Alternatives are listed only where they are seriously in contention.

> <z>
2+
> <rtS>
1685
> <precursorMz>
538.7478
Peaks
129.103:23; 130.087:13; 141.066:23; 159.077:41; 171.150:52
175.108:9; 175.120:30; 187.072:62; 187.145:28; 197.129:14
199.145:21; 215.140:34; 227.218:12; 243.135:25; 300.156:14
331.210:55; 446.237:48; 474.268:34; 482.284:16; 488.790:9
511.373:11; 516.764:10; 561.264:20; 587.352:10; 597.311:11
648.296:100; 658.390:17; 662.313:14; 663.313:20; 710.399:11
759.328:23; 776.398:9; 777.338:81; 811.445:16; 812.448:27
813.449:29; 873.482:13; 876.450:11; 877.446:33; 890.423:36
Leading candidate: GELESDN(+0.98)GVR
Estimated confidence: confident
PTMs: deamidation on N7
Formula: C42H69N13O20
Calculated monoisotopic mass: 1075.4782 Da
Precursor mass error: +2.7 ppm
Bond coverage: 7 of 9
Measured neutral mass: 1075.481 Da
Order taken from the database: G1-E2, G8-V9
What each peak is:
175.120 → y(1)
331.210 → y(3)
446.237 → y(4)
561.264 → y(5)
648.296 → y(6)
777.338 → y(7)
890.423 → y(8)
187.072 → b(2)
300.156 → b(3)
759.328 → y(7)-H2O
159.077 → a(2)
215.140 → EL-CO internal
243.135 → EL internal

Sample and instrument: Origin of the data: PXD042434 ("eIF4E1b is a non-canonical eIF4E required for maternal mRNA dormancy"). Material from Danio rerio was analysed. Proteolysis was carried out with trypsin. These are HCD spectra.